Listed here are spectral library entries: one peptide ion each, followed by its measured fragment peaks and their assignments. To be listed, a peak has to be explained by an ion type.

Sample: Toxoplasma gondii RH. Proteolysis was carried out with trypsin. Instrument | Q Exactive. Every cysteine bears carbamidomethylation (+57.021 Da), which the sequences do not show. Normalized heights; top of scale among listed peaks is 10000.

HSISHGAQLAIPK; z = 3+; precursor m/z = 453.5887
101.071/1616 (imm Q)
101.108/771 (imm K)
110.072/6714 (imm H)
129.102/3921 (y1-H2O)
130.086/1683 (y1-NH3)
147.113/2769 (y1)
201.123/649 (int. SI)
225.098/1298 (b2)
226.155/2416 (y2-H2O)
244.166/10000 (y2)
272.635/745 (b5-H2O++)
281.640/1602 (b5++)
310.150/1958 (b6++)
313.186/538 (int. AQL)
345.669/1453 (b7++)
400.693/676 (b8-H2O++)
407.203/532 (b4-H2O)
409.698/8848 (b8++)
425.214/881 (b4)
447.587/536 (p-H2O+++)
457.237/1602 (b9-H2O++)
457.728/808 (b9-NH3++)
466.241/9268 (b9++)
492.756/1558 (b10-H2O++)
493.251/759 (b10-NH3++)
501.760/7124 (b10++)
611.352/629 (y12++)
797.484/652 (y8)
1002.511/1041 (b10)
Confidence: secure, 99%

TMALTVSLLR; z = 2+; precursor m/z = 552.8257
104.053/295 (imm M)
157.133/333 (int. AL-CO)
175.119/2041 (y1)
185.129/292 (int. AL)
199.181/845 (int. LL-CO)
201.123/1376 (int. TV)
205.101/9653 (a2)
227.176/310 (int. LL)
233.095/6641 (b2)
271.175/267 (y2-NH3)
304.132/3960 (b3)
488.320/2349 (y4)
587.388/2722 (y5)
688.433/6196 (y6)
801.520/4392 (y7)
872.554/10000 (y8)
Confidence: secure, 99%

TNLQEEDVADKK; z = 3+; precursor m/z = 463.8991
101.071/2335 (imm Q)
102.055/4060 (imm E)
129.102/10000 (y1-H2O)
130.087/2273 (y1-NH3)
147.113/4177 (y1)
216.098/8444 (b2)
275.208/7161 (y2)
280.674/1097 (y5++)
329.182/1296 (b3)
458.228/3427 (p-NH3+++)
461.273/4137 (y4)
522.253/3526 (y9-H2O++)
531.258/2408 (y9++)
560.340/3419 (y5)
587.798/3637 (y10++)
675.363/2694 (y6)
804.402/1320 (y7)
933.448/3660 (y8)
Confidence: secure, 99%

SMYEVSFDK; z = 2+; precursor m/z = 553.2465
104.053/324 (imm M)
120.081/2547 (imm F)
129.102/1723 (y1-H2O)
136.076/6393 (imm Y)
147.112/1073 (y1)
191.085/10000 (a2)
219.080/3591 (b2)
262.139/2286 (y2)
263.102/361 (int. FD)
265.118/2274 (int. YE-CO)
293.112/3098 (int. YE)
350.134/375 (int. SFD)
392.181/338 (y3-NH3)
409.206/1615 (y3)
444.209/455 (y7++)
449.200/362 (int. VSFD)
496.238/3440 (y4)
595.309/3960 (y5)
706.338/1101 (y6-H2O)
724.348/3869 (y6)
887.412/9647 (y7)
Confidence: secure, 99%